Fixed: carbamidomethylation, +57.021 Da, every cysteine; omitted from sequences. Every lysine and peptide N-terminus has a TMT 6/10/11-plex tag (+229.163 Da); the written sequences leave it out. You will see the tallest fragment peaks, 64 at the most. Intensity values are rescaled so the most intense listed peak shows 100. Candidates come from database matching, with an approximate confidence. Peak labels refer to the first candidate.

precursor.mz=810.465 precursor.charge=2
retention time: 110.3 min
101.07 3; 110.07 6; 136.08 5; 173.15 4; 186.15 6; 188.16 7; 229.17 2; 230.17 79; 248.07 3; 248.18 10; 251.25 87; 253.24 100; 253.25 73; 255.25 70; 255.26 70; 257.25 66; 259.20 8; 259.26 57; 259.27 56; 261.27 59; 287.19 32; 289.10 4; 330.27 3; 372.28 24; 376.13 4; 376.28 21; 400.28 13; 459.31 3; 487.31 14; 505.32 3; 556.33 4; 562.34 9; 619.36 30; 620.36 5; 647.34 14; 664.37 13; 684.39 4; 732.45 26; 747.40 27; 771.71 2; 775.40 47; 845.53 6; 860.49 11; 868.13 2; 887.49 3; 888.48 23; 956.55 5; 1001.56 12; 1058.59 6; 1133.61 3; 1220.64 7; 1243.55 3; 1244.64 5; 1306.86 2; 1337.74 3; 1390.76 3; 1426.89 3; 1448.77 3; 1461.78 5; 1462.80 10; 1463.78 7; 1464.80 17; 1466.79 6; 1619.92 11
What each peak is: 376.28 y_1 +K; 505.32 y_2 +E; 562.34 y_3 +G; 619.36 y_4 +G; 732.45 y_5 +L; 845.53 y_6 +I; 1133.61 y_8 +CQ; 1220.64 y_9 +S; 287.19 b_1 +G; 400.28 b_2 +I; 487.31 b_3 +S; 647.34 b_4 +C; 775.40 b_5 +Q; 888.48 b_6 +I; 1001.56 b_7 +L; 1058.59 b_8 +G; 1244.64 b_10 +GE; 956.55 y_7-NH3; 259.20 a_1; 372.28 a_2; 459.31 a_3; 747.40 a_5; 860.49 a_6; 1619.92 precursor; 376.13 int(SCQ); 101.07 imm(Q); 230.17 cleaved tag
Call: GISCQILGGEK
Confidence: 99%
Could also be: none found
Elemental formula: C64[13C]8H124N16[15N]2O21S
Calculated monoisotopic mass: 1618.9118 Da
Explained intensity: 36%
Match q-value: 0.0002
Residues whose order the peaks leave open: none

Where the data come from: The sample under study is from Mytilus galloprovincialis. Sample details: material: oocytes; multiplexed conditions: seawater control, DMSO 1.5 M, ethylene glycol 1.5 M, each cryoprotectant with flash freezing or monitored slow freezing; fraction: 6. The enzyme used for digestion was trypsin. The mass spectrometer used for acquisition was LTQ Orbitrap Elite.